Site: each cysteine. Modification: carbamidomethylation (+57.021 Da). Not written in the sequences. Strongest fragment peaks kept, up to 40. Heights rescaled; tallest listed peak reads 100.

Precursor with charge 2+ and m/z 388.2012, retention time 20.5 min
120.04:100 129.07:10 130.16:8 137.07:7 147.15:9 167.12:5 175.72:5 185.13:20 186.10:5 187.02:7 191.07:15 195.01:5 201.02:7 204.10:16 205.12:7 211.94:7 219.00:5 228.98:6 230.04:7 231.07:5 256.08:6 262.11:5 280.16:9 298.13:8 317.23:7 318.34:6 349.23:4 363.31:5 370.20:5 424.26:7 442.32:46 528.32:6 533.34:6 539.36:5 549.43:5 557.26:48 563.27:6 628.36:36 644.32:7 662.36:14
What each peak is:
185.13  y1 +R[Label:13C(6)15N(4)]
298.13  y2 +I
442.32  y4 +GS
557.26  y5 +D
628.36  y6 +A
167.12  y1-H2O
280.16  y2-H2O
424.26  y4-H2O
539.36  y5-H2O
201.02  b2-H2O
191.07  a2
563.27  a6
Peptide matches: {"FADGSIR[Label:13C(6)15N(4)]": "near certain"}
Modified residues: a heavy SILAC label on R7
Monoisotopic mass: 774.3900 Da
Matched intensity: 43%
Bond coverage: 5 of 6
Species: Homo sapiens
Residues the ladder does not order: G4-S5

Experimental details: Sample source (organism): Homo sapiens. Sample details: strain: HEK293 Flp-In T-REx; material: whole cell lysate; medium: SILAC DMEM high glucose with 10% dialyzed FBS; time: 72 h after siRNA transfection; silac mix: TRABD siRNA versus non-targeting siRNA. The proteins underwent trypsin digestion. How were the spectra acquired? On Orbitrap Ascend, using HCD. MS2 resolution: low (0.5 m/z tolerance).